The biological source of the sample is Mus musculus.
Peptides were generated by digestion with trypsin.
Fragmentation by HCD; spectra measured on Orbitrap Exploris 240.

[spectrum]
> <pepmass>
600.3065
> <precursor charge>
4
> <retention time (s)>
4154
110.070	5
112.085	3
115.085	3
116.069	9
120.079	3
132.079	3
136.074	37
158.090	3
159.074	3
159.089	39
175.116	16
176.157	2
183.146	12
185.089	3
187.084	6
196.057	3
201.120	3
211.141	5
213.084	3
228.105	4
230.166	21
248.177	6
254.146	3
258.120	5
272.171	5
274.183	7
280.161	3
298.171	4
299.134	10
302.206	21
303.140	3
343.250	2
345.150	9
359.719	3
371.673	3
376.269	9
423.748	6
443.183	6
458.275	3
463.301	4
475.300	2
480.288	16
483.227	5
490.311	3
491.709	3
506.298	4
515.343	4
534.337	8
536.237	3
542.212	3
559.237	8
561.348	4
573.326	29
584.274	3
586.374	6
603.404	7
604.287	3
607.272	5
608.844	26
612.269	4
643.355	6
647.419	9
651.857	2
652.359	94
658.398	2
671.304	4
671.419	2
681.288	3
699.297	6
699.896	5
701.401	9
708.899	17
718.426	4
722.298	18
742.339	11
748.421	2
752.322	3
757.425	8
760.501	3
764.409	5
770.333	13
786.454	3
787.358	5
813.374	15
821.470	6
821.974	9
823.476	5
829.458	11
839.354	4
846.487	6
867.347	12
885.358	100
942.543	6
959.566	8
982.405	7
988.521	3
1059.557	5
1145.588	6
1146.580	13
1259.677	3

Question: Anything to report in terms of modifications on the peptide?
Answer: Yes, as follows: a TMT 6/10/11-plex tag on K17.

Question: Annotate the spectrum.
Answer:
175.116 y1+ +R
603.404 y3+ +AK[+229.1629]
302.206 y3++
718.426 y4+ +D
359.719 y4++
846.487 y5+ +Q
423.748 y5++
959.566 y6+ +L
480.288 y6++
573.326 y7++ +W
608.844 y8++ +A
652.359 y9++ +S
708.899 y10++ +L
757.425 y11++ +P
483.227 b3+ +YYR
612.269 b4+ +E
699.297 b5+ +S
770.333 b6+ +A
885.358 b7+ +D
443.183 b7++
982.405 b8+ +P
491.709 b8++
158.090 y1-NH3+
515.343 y2-NH3+
586.374 y3-NH3+
701.401 y4-NH3+
829.458 y5-NH3+
942.543 y6-NH3+
643.355 y9-H2O++
699.896 y10-H2O++
748.421 y11-H2O++
681.288 b5-H2O+
752.322 b6-H2O+
867.347 b7-H2O+
299.134 a2+
584.274 a4+
671.304 a5+
742.339 a6+
159.074 int. SA
183.146 int. PL-CO
185.089 int. DP-CO
201.120 int. LS
211.141 int. PL
213.084 int. DP
258.120 int. AW
280.161 int. PLS-H2O
298.171 int. PLS
345.150 int. SAW
536.237 int. YRES
112.085 immonium R-NH3
136.074 immonium Y
159.089 immonium W
230.166 intact tag

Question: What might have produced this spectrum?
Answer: YYRESADPLSAWLQDAK[+229.1629]R (prob. 0.99)

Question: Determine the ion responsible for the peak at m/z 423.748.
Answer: Assignment for m/z 423.748: y5++, i.e. the last 5 residues (QDAKR), charge 2+.

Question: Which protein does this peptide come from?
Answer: Plectin (Plec, Q9QXS1), residues 1356 to 1373.

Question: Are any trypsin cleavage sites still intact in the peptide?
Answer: Yes; the enzyme missed 2, after R3 and K17.